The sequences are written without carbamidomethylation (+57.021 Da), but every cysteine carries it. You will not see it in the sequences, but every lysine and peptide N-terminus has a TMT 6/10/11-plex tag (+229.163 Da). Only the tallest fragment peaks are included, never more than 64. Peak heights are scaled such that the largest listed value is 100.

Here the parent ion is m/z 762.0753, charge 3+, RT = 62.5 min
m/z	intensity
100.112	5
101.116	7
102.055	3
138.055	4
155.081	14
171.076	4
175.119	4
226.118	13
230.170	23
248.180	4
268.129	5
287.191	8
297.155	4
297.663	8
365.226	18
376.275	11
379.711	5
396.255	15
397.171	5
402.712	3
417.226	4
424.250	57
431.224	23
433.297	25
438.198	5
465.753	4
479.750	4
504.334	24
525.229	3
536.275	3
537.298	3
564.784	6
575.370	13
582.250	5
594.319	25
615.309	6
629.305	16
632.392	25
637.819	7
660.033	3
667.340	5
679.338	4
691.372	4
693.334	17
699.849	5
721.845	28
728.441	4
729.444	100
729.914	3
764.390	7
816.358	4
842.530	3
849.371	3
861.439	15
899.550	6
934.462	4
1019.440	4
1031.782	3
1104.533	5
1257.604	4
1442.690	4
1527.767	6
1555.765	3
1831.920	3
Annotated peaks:
  376.275 y1
  433.297 y2
  504.334 y3
  575.370 y4
  632.392 y5
  729.444 y6
  365.226 y6^2
  842.530 y7
  899.550 y8
  287.191 b1
  424.250 b2
  537.298 b3
  594.319 b4
  297.663 b4^2
  691.372 b5
  402.712 b6^2
  861.439 b7
  431.224 b7^2
  479.750 b8^2
  536.275 b9^2
  564.784 b10^2
  1257.604 b11
  629.305 b11^2
  693.334 b12^2
  1442.690 b13
  721.845 b13^2
  1555.765 b14
  396.255 a2
  1527.767 a14
  155.081 internal GP
  171.076 internal P(+15.99)G
  226.118 internal PGA
  268.129 internal P(+15.99)GP
  297.155 internal PGAA
  397.171 internal PP(+15.99)GE
  438.198 internal P(+15.99)GPP(+15.99)G
  525.229 internal PP(+15.99)GEQ
  582.250 internal PP(+15.99)GEQG
  102.055 Imm-E
  230.170 cleaved tag
First choice: GHP(+15.99)GPP(+15.99)GPP(+15.99)GEQGLPGAAGK - fairly high, 90%
Error: +1.2 ppm
Bond coverage: 19 of 19
Observed mass: 2283.204 Da

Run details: Derived from Mus musculus. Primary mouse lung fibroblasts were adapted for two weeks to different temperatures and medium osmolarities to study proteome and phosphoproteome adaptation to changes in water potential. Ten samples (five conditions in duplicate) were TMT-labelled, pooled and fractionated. Sample conditions: material: primary lung fibroblasts; tmt channels: control, hypoosmotic, hyperosmotic, low temperature, high temperature (duplicates) mixed in one run. The proteins underwent trypsin digestion. The instrument in this experiment was Q Exactive; ions were fragmented by HCD.